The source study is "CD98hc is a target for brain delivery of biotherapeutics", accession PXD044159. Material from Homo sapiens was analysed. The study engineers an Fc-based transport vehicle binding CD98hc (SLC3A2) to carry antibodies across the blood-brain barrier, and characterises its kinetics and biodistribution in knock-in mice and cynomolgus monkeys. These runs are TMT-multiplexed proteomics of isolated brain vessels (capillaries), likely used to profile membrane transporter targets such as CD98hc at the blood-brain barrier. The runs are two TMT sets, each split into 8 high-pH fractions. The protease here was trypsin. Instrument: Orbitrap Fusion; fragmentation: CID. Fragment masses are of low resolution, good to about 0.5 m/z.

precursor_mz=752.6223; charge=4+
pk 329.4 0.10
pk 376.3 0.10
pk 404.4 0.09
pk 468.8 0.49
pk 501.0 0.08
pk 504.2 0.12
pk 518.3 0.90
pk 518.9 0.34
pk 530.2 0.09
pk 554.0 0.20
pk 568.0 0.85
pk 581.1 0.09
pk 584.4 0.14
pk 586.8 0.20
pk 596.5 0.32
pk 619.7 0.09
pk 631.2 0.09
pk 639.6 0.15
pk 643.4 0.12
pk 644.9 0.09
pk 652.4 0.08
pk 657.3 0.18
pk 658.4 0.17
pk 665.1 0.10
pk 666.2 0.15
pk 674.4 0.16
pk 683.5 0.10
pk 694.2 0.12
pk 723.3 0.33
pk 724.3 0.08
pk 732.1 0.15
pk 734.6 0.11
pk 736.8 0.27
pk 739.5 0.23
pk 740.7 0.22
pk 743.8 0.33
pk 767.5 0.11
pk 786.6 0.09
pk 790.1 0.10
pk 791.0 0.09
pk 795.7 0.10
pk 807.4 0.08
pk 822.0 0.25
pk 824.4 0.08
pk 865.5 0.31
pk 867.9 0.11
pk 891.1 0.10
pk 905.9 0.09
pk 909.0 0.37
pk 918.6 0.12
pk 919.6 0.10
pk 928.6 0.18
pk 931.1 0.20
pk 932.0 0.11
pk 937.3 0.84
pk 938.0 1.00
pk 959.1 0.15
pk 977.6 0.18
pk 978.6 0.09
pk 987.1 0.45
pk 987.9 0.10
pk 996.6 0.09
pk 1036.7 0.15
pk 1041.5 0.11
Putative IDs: {"DGRDHIIEVVGSSM[+15.9949]PLIGDHQDEDK[+229.1629]": "55%", "DGRDHIIEVVGSSMP[+15.9949]LIGDHQDEDK[+229.1629]": "45%"}
The site of the modification is ambiguous.
Source protein: Synapsin-1 (SYN1, P17600)
Peak annotations (best match):
pk 329.4 0.10 [unassigned]
pk 376.3 0.10 [y1]
pk 404.4 0.09 [b7++]
pk 468.8 0.49 [b8++]
pk 501.0 0.08 [unassigned]
pk 504.2 0.12 [unassigned]
pk 518.3 0.90 [b9++]
pk 518.9 0.34 [unassigned]
pk 530.2 0.09 [unassigned]
pk 554.0 0.20 [unassigned]
pk 568.0 0.85 [b10++]
pk 581.1 0.09 [b5]
pk 584.4 0.14 [unassigned]
pk 586.8 0.20 [unassigned]
pk 596.5 0.32 [b11++]
pk 619.7 0.09 [unassigned]
pk 631.2 0.09 [unassigned]
pk 639.6 0.15 [unassigned]
pk 643.4 0.12 [unassigned]
pk 644.9 0.09 [unassigned]
pk 652.4 0.08 [unassigned]
pk 657.3 0.18 [unassigned]
pk 658.4 0.17 [unassigned]
pk 665.1 0.10 [unassigned]
pk 666.2 0.15 [unassigned]
pk 674.4 0.16 [unassigned]
pk 683.5 0.10 [b13++]
pk 694.2 0.12 [b6]
pk 723.3 0.33 [unassigned]
pk 724.3 0.08 [unassigned]
pk 732.1 0.15 [unassigned]
pk 734.6 0.11 [unassigned]
pk 736.8 0.27 [unassigned]
pk 739.5 0.23 [unassigned]
pk 740.7 0.22 [unassigned]
pk 743.8 0.33 [unassigned]
pk 767.5 0.11 [unassigned]
pk 786.6 0.09 [unassigned]
pk 790.1 0.10 [unassigned]
pk 791.0 0.09 [unassigned]
pk 795.7 0.10 [unassigned]
pk 807.4 0.08 [b7]
pk 822.0 0.25 [y12++]
pk 824.4 0.08 [unassigned]
pk 865.5 0.31 [y13++]
pk 867.9 0.11 [unassigned]
pk 891.1 0.10 [unassigned]
pk 905.9 0.09 [unassigned]
pk 909.0 0.37 [y14++]
pk 918.6 0.12 [b17++ or b8-H2O]
pk 919.6 0.10 [unassigned]
pk 928.6 0.18 [unassigned]
pk 931.1 0.20 [unassigned]
pk 932.0 0.11 [unassigned]
pk 937.3 0.84 [y15++]
pk 938.0 1.00 [unassigned]
pk 959.1 0.15 [unassigned]
pk 977.6 0.18 [unassigned]
pk 978.6 0.09 [unassigned]
pk 987.1 0.45 [y16++]
pk 987.9 0.10 [unassigned]
pk 996.6 0.09 [unassigned]
pk 1036.7 0.15 [y17++]
pk 1041.5 0.11 [unassigned]